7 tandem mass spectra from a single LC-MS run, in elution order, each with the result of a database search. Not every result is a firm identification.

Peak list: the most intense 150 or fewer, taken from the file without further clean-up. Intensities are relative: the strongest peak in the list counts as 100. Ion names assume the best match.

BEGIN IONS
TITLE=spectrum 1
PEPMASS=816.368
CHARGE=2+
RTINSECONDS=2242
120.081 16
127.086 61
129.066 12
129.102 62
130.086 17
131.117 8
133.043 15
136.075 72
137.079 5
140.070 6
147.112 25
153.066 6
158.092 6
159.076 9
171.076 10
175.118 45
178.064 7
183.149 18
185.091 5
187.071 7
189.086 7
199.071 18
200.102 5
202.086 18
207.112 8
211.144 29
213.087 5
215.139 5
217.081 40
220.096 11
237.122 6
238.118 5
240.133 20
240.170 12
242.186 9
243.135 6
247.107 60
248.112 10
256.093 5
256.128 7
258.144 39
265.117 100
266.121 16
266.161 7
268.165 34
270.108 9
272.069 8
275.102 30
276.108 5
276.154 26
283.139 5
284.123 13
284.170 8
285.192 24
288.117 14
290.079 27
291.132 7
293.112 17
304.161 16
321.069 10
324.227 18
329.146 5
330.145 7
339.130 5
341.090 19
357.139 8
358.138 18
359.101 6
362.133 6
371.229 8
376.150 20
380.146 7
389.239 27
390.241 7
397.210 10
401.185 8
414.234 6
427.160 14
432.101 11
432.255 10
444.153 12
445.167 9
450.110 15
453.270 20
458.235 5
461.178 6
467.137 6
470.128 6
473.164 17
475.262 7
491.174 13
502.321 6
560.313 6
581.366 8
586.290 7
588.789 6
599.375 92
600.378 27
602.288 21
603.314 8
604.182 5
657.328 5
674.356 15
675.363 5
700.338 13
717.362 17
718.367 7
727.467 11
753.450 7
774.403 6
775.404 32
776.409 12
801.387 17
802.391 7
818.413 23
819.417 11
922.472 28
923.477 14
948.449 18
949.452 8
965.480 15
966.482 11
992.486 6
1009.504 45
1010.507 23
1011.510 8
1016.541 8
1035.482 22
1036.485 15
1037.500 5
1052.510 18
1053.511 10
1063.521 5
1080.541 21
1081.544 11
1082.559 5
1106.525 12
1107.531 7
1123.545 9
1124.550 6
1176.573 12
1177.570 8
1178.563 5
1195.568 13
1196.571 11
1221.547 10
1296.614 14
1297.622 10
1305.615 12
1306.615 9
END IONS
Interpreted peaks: 175.12 y1 +R, 304.16 y2 +E, 475.26 y3 +K[Carbamyl], 603.31 y4 +Q, 717.36 y5 +N, 818.41 y6 +T, 965.48 y7 +F, 1052.51 y8 +S, 1123.55 y9 +A, 293.11 b2 +EY, 158.09 y1-NH3, 458.24 y3-NH3, 586.29 y4-NH3, 700.34 y5-NH3, 801.39 y6-NH3, 948.45 y7-NH3, 1035.48 y8-NH3, 1106.53 y9-NH3, 1221.55 y10-NH3, 275.10 b2-H2O, 376.15 b3-H2O, 491.17 b4-H2O, 265.12 a2, 270.11 TDA-H2O internal, 288.12 TDA internal, 362.13 YTD-H2O internal, 380.15 YTD internal, 120.08 imm(F), 136.08 imm(Y), 137.08 imm(Y) 13C, 266.12 a2 13C, 276.11 b2-H2O 13C, 718.37 y5 13C, 802.39 y6-NH3 13C, 819.42 y6 13C, 949.45 y7-NH3 13C, 966.48 y7 13C, 1036.49 y8-NH3 13C, 1053.51 y8 13C, 1107.53 y9-NH3 13C, 1124.55 y9 13C
First choice: EYTDASFTNQK[Carbamyl]ER
Probability correct: 90%
Monoisotopic mass: 1630.7223 Da | Neutral mass: 1630.721 Da

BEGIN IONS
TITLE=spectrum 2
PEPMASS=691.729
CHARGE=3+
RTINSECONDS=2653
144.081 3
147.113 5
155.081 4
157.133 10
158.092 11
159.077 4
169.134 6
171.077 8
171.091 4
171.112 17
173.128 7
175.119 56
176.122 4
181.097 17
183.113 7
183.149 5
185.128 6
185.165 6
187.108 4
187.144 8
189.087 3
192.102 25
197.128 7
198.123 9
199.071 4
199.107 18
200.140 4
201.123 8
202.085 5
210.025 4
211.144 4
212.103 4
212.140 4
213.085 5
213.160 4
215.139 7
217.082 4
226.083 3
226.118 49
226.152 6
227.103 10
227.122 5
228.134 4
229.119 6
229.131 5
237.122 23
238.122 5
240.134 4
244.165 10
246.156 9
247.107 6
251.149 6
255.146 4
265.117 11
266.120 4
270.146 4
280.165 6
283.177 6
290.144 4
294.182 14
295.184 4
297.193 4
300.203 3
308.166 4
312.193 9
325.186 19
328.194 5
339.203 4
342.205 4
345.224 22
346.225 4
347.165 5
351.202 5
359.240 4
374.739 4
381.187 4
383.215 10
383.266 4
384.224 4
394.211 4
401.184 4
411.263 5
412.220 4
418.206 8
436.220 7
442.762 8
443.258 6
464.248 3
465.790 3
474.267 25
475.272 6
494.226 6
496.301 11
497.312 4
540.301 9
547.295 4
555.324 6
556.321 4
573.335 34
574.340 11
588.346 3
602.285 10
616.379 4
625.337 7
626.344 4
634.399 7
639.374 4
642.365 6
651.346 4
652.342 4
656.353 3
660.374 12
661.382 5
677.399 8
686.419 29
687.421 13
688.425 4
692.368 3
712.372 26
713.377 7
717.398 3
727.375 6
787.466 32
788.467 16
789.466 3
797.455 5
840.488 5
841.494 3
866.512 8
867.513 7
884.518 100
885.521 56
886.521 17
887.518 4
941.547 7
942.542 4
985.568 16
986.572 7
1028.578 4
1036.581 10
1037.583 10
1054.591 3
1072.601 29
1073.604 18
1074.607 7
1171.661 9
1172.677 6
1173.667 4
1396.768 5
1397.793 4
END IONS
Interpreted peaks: 175.12 y1 +R, 246.16 y2 +A, 345.22 y3 +V, 474.27 y4 +E, 573.34 y5 +V, 686.42 y6 +L, 787.47 y7 +T, 884.52 y8 +P, 442.76 y8^2, 985.57 y9 +T, 1072.60 y10 +S, 1171.66 y11 +V, 1396.77 y13 +PQ, 265.12 b2 +YT, 436.22 b3 +K[Carbamyl], 677.40 b5 +KL, 339.20 b5^2, 158.09 y1-NH3, 229.13 y2-NH3, 328.19 y3-NH3, 555.32 y5-H2O, 866.51 y8-H2O, 1054.59 y10-H2O, 247.11 b2-H2O, 418.21 b3-H2O, 660.37 b5-NH3, 237.12 a2, 171.08 ST-H2O internal, 171.11 VA internal, 181.10 TP-H2O internal, 183.15 LP-CO internal, 185.17 LV-CO internal, 187.11 VS internal, 187.14 TL-CO internal, 189.09 ST internal, 197.13 TL-H2O internal, 198.12 PQ-CO internal, 199.11 TP internal, 200.14 QV-CO internal, 201.12 VE-CO internal, 211.14 LP internal, 213.16 LV internal, 215.14 TL internal, 226.12 PQ internal, 228.13 QV internal, 229.12 VE internal, 294.18 PTL-H2O internal, 300.20 K[Carbamyl]K internal, 312.19 PTL internal, 325.19 PQV internal, 342.21 LVE internal, 411.26 PTLV internal, 412.22 PQVS internal, 540.30 PTLVE internal, 639.37 PTLVEV internal, 176.12 y1 13C, 227.12 PQ internal 13C, 266.12 b2 13C, 295.18 PTL-H2O internal 13C, 346.23 y3 13C, 475.27 y4 13C, 574.34 y5 13C, 661.38 b5-NH3 13C, 687.42 y6 13C, 688.43 y6 13C2, 788.47 y7 13C, 789.47 y7 13C2, 867.51 y8-H2O 13C, 885.52 y8 13C, 886.52 y8 13C2, 887.52 y8 13C3, 986.57 y9 13C, 1073.60 y10 13C, 1074.61 y10 13C2
First choice: YTK[Carbamyl]KLPQVSTPTLVEVAR
Probability correct: 85%
Other contenders: none of these, probability 15%
Monoisotopic mass: 2072.1630 Da | Neutral mass: 2072.165 Da

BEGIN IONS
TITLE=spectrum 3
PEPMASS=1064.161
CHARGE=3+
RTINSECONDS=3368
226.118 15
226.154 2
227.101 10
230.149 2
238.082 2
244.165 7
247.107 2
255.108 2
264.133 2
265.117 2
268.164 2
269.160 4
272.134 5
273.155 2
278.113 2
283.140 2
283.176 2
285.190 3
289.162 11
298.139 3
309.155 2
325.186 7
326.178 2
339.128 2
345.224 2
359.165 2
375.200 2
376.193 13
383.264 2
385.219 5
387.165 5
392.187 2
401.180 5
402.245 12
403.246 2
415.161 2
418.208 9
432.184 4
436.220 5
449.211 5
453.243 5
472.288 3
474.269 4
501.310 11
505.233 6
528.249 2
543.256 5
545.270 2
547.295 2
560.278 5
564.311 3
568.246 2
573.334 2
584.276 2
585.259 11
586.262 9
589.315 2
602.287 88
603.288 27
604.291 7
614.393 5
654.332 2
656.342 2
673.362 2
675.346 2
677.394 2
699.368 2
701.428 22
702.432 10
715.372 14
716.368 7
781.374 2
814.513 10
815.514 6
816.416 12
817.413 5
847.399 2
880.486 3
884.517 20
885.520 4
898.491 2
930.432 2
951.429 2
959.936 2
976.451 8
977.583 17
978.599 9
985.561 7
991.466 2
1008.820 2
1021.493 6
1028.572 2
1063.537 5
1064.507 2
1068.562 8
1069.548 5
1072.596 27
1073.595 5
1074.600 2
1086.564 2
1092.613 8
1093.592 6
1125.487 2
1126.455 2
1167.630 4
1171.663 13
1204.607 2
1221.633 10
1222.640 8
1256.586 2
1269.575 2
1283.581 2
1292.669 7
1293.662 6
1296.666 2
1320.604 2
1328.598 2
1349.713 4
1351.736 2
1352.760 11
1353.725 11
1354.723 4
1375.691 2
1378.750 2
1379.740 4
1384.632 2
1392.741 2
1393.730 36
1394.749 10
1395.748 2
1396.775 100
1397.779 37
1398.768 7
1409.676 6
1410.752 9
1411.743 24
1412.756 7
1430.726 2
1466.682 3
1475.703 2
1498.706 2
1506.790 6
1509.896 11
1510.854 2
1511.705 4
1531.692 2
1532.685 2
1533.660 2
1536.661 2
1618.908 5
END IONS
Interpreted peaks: 289.16 y2 +NR, 402.25 y3 +L, 501.31 y4 +V, 614.39 y5 +L, 701.43 y6 +S, 814.51 y7 +L, 977.58 y8 +Y, 1092.61 y9 +D, 1221.63 y10 +E, 1292.67 y11 +A, 1466.68 y24^2, 272.13 y2-NH3, 385.22 y3-NH3, 1204.61 y10-NH3, 528.25 b5-H2O, 230.15 a3, 403.25 y3 13C, 702.43 y6 13C, 815.51 y7 13C, 1222.64 y10 13C, 1293.66 y11 13C
First choice: VGTKC[Carbamidomethyl]C[Carbamidomethyl]TLPESNRM[Oxidation]SC[Carbamidomethyl]AEDYLSLVLNR at M+1
Probability correct: 70%
Other contenders: VGTKC[Carbamidomethyl]C[Carbamidomethyl]TLPESN[Deamidated]RM[Oxidation]SC[Carbamidomethyl]AEDYLSLVLNR, probability 20%
A deamidated peptide is hard to tell from a heavier isotope of the unmodified one.
Neutral mass: 3189.461 Da (M+1 peak)

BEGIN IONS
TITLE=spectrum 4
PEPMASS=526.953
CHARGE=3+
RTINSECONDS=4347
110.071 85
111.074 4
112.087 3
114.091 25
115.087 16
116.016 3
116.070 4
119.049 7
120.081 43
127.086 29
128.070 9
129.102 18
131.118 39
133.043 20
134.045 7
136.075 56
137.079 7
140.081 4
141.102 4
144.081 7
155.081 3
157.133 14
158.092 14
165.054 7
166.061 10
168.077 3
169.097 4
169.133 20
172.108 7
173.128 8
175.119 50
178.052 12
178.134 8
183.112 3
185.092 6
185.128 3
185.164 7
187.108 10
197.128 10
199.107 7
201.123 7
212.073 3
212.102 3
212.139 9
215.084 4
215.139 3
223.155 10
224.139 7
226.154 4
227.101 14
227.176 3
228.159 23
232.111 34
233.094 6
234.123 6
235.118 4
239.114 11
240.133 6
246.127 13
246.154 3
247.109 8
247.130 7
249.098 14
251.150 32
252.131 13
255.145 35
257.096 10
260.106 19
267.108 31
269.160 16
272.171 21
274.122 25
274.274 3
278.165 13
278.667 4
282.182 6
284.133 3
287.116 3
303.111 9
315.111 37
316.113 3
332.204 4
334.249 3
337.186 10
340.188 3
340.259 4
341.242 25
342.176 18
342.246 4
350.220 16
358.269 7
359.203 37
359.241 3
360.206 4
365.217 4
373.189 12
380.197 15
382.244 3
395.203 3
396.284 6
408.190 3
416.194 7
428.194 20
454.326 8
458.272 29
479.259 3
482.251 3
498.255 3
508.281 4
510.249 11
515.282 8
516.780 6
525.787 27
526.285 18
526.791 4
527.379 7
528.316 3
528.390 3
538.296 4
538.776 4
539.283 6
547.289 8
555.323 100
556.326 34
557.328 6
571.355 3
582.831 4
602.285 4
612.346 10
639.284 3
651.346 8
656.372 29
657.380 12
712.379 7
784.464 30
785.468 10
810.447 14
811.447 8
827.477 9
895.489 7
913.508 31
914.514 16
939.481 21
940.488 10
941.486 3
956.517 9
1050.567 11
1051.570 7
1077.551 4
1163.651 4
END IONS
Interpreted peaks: 175.12 y1 +R, 272.17 y2 +P, 359.20 y3 +S, 458.27 y4 +V, 555.32 y5 +P, 278.17 y5^2, 656.37 y6 +T, 827.48 y7 +K[Carbamyl], 956.52 y8 +E, 547.29 y9^2 +H, 274.12 b2 +LC[Carbamidomethyl], 373.19 b3 +V, 158.09 y1-NH3, 255.15 y2-NH3, 342.18 y3-NH3, 538.30 y5-NH3, 269.16 y5-H2O^2, 810.45 y7-NH3, 939.48 y8-NH3, 538.78 y9-NH3^2, 246.13 a2, 350.22 VLH internal, 479.26 VLHE internal, 510.25 C[Carbamidomethyl]VLH internal, 110.07 imm(H), 112.09 imm(R-NH3), 133.04 imm(C(cam)), 111.07 imm(H) 13C, 278.67 y5^2 13C, 360.21 y3 13C, 556.33 y5 13C, 557.33 y5 13C2, 657.38 y6 13C, 811.45 y7-NH3 13C, 940.49 y8-NH3 13C, 941.49 y8-NH3 13C2
First choice: LC[Carbamidomethyl]VLHEK[Carbamyl]TPVSPR
Probability correct: 85%
Other contenders: none of these, probability 15%
Monoisotopic mass: 1577.8348 Da | Neutral mass: 1577.837 Da

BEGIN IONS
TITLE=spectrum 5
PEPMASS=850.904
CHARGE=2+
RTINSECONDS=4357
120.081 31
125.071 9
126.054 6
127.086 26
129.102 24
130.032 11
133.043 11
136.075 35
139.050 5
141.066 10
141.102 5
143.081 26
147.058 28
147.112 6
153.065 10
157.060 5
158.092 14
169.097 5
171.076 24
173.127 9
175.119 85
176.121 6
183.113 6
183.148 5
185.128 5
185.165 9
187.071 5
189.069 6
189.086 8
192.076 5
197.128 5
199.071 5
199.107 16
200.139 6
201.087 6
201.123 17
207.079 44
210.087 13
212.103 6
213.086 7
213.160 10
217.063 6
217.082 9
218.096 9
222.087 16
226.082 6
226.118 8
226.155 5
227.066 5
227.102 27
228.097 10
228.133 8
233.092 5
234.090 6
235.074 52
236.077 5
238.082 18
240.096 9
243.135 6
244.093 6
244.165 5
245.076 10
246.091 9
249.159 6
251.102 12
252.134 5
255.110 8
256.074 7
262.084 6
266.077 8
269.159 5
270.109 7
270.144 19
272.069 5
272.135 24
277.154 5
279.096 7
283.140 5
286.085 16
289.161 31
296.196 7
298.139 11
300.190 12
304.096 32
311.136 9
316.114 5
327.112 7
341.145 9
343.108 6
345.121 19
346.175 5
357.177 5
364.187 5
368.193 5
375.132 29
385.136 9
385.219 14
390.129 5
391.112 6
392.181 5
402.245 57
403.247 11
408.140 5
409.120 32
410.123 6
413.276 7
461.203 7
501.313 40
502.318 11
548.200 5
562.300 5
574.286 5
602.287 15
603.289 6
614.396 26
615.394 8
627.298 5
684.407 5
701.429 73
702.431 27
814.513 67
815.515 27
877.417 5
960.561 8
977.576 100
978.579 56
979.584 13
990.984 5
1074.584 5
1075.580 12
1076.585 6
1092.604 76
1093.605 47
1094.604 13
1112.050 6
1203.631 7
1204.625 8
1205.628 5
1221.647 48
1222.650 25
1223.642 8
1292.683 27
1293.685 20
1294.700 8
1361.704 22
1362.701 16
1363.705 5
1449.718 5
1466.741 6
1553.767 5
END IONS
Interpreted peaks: 175.12 y1 +R, 289.16 y2 +N, 402.25 y3 +L, 501.31 y4 +V, 614.40 y5 +L, 701.43 y6 +S, 814.51 y7 +L, 977.58 y8 +Y, 1092.60 y9 +D, 1221.65 y10 +E, 1292.68 y11 +A, 1466.74 y12 +C[Propionamide], 1553.77 y13 +S, 235.07 b2 +M[Oxidation]S, 409.12 b3 +C[Propionamide], 158.09 y1-NH3, 272.14 y2-NH3, 385.22 y3-NH3, 684.41 y6-NH3, 1074.58 y9-H2O, 1075.58 y9-NH3, 1203.63 y10-H2O, 1204.63 y10-NH3, 171.08 b2-CH4SO, 217.06 b2-H2O, 345.12 b3-CH4SO, 391.11 b3-H2O, 207.08 a2, 173.13 LS-CO internal, 183.11 LS-H2O internal, 185.17 LV-CO internal, 200.14 LN-CO internal, 201.09 AE internal, 201.12 LS internal, 213.16 LV internal, 217.08 ED-CO internal, 218.10 C[Propionamide]A-CO internal, 227.07 ED-H2O internal, 228.13 LN internal, 234.09 SC[Propionamide]-CO internal, 245.08 ED internal, 246.09 C[Propionamide]A internal, 249.16 YL-CO internal, 251.10 DY-CO internal, 262.08 SC[Propionamide] internal, 277.15 YL internal, 279.10 DY internal, 300.19 SLV internal, 316.11 AED internal, 346.18 YLS-H2O internal, 364.19 YLS internal, 375.13 C[Propionamide]AE internal, 390.13 EDY-H2O internal, 392.18 DYL internal, 408.14 EDY internal, 413.28 LSLV internal, 136.08 imm(Y), 176.12 y1 13C, 236.08 b2 13C, 403.25 y3 13C, 410.12 b3 13C, 502.32 y4 13C, 615.39 y5 13C, 702.43 y6 13C, 815.52 y7 13C, 978.58 y8 13C, 979.58 y8 13C2, 1076.59 y9-NH3 13C, 1093.61 y9 13C, 1094.60 y9 13C2, 1205.63 y10-NH3 13C, 1222.65 y10 13C, 1293.69 y11 13C, 1294.70 y11 13C2
First choice: M[Oxidation]SC[Propionamide]AEDYLSLVLNR
Probability correct: 90%
Monoisotopic mass: 1699.7909 Da | Neutral mass: 1699.793 Da

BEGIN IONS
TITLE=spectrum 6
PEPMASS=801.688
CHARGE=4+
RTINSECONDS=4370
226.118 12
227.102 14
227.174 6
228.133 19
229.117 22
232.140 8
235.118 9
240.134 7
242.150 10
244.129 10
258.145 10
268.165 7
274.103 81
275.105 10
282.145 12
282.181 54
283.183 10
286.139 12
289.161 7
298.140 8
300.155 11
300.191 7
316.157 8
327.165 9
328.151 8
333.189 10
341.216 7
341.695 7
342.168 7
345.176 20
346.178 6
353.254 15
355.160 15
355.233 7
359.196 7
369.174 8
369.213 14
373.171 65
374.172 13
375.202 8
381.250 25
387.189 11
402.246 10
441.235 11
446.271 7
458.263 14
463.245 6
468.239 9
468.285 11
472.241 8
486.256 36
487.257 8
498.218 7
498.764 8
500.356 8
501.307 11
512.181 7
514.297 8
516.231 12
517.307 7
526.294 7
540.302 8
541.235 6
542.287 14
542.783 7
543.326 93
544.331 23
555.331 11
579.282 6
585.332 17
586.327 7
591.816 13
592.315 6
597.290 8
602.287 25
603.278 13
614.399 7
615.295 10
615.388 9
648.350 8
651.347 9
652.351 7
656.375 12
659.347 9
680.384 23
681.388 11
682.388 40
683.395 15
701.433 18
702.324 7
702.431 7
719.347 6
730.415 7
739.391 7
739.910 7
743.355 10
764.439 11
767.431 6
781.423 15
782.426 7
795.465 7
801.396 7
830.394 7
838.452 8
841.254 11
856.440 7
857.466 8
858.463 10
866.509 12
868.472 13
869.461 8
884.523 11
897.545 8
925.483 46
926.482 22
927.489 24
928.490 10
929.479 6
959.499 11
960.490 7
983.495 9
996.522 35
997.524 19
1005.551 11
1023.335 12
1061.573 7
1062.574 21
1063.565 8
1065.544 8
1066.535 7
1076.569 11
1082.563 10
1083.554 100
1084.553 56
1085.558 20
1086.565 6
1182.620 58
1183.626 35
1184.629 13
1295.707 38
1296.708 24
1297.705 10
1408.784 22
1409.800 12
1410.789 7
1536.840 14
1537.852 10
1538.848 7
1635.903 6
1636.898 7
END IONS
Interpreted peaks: 232.14 y2 +GR, 333.19 y3 +T, 446.27 y4 +I, 543.33 y5 +P, 680.38 y6 +H, 781.42 y7 +T, 868.47 y8 +S, 925.48 y9 +G, 463.25 y9^2, 996.52 y10 +A, 498.76 y10^2, 1083.55 y11 +S, 542.29 y11^2, 1182.62 y12 +V, 591.82 y12^2, 1295.71 y13 +L, 648.35 y13^2, 1408.78 y14 +L, 1536.84 y15 +Q, 1635.90 y16 +V, 274.10 b3 +SGQ[Deamidated], 373.17 b4 +V, 486.26 b5 +I, 585.33 b6 +V, 682.39 b7 +P, 795.47 b8 +I, 866.51 b9 +A, 316.16 y3-NH3, 526.29 y5-NH3, 1065.54 y11-H2O, 1066.54 y11-NH3, 355.16 b4-H2O, 468.24 b5-H2O, 345.18 a4, 458.26 a5, 227.17 LL internal, 228.13 VQ internal, 229.12 Q[Deamidated]V internal, 235.12 HP internal, 240.13 AVS-H2O internal, 242.15 QL internal, 258.15 AVS internal, 282.15 PTT-H2O internal, 282.18 PIA internal, 286.14 GQ[Deamidated]V internal, 300.16 PTT internal, 300.19 LVS internal, 341.22 VQL internal, 355.23 QLL internal, 369.21 PITG internal, 381.25 VPIA internal, 387.19 SPTT internal, 468.29 PIAVS internal, 516.23 PTTSE internal, 615.30 PTTSEV internal, 275.11 b3 13C, 283.18 PIA internal 13C, 346.18 a4 13C, 374.17 b4 13C, 487.26 b5 13C, 544.33 y5 13C, 592.32 y12^2 13C, 681.39 y6 13C, 683.40 b7 13C, 782.43 y7 13C, 926.48 y9 13C, 927.49 y9 13C2, 928.49 y9 13C3, 997.52 y10 13C, 1084.55 y11 13C, 1085.56 y11 13C2, 1086.57 y11 13C3, 1183.63 y12 13C, 1184.63 y12 13C2, 1296.71 y13 13C, 1297.71 y13 13C2, 1409.80 y14 13C, 1537.85 y15 13C, 1538.85 y15 13C2, 1636.90 y16 13C
First choice: SGQ[Deamidated]VIVPIAVSPTTSEVQLLVSAGSTHPITGR at M+1
Probability correct: 90%
Monoisotopic mass: 3201.7245 Da | Neutral mass: 3202.723 Da (M+1 peak)

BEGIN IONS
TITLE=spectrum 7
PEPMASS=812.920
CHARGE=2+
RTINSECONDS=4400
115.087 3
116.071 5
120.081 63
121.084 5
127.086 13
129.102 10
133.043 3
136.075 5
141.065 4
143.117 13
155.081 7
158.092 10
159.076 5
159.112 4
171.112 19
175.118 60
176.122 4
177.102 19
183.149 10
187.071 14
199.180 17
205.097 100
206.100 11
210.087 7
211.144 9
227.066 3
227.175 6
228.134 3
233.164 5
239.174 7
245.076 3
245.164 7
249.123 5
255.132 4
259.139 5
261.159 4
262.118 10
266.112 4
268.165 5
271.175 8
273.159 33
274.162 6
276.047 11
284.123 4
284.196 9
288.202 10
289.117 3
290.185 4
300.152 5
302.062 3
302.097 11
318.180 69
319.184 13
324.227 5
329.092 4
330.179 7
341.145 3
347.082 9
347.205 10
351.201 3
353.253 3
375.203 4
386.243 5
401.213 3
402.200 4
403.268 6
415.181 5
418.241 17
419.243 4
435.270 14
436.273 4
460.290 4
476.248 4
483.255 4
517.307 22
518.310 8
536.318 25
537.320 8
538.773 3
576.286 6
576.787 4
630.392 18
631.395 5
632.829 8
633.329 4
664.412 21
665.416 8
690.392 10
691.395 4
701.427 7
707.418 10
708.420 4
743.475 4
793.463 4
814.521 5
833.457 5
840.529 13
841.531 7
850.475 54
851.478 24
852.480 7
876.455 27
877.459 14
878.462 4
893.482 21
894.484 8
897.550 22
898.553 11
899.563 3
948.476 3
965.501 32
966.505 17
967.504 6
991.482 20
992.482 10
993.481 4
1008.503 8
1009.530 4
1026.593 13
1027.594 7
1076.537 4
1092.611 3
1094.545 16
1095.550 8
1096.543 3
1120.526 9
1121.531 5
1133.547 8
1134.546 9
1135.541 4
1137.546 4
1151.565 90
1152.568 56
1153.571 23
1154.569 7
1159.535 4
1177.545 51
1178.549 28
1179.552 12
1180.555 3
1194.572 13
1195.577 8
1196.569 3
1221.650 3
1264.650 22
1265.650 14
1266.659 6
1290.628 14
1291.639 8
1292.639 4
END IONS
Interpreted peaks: no assignments
First choice: no peptide assigned
Neutral mass: 1623.825 Da

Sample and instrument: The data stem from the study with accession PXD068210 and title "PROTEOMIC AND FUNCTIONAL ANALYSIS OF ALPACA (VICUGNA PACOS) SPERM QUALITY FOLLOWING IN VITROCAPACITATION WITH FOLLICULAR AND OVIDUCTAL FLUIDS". Species: Vicugna pacos. Conditions of this sample: material: follicular fluid; time: preovulatory (7-9 mm follicles). Digestion protease: trypsin. Instrument used: Q Exactive. Fragmentation used: HCD.